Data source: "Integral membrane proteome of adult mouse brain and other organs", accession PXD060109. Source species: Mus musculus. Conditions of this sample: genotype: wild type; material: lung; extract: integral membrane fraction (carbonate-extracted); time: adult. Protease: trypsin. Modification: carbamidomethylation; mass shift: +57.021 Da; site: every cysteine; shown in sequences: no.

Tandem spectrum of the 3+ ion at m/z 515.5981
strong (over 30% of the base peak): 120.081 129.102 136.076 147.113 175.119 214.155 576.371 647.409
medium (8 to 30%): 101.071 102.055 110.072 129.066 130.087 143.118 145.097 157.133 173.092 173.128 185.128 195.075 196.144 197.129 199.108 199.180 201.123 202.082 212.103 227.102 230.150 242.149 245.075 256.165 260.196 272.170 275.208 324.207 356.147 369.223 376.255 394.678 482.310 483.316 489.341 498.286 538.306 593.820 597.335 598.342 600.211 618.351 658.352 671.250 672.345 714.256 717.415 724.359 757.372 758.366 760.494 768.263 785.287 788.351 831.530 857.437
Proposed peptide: NPEEN(+0.98)EAIASITKK
Assignment confidence: 95%
Mods: deamidation on N5
Monoisotopic mass: 1543.7730 Da
Error: -0.3 ppm
Intensity explained: 46%
Backbone bonds with an ion: 10 of 13
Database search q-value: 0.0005
Taxon: Mus musculus
Measured neutral mass: 1543.772 Da
Fragment ions:
147.113 → y1
275.208 → y2
376.255 → y3
489.341 → y4
576.371 → y5
647.409 → y6
324.207 → y6(2+)
760.494 → y7
831.530 → y8
538.306 → y10(2+)
212.103 → b2
714.256 → b6
785.287 → b7
129.102 → y1-H2O
130.087 → y1-NH3
593.820 → y11-H2O(2+)
195.075 → b2-NH3
768.263 → b7-NH3
256.165 → AIA internal
356.147 → PEE internal
600.211 → PEEN(+0.98)E internal
671.250 → PEEN(+0.98)EA internal
102.055 → imm. E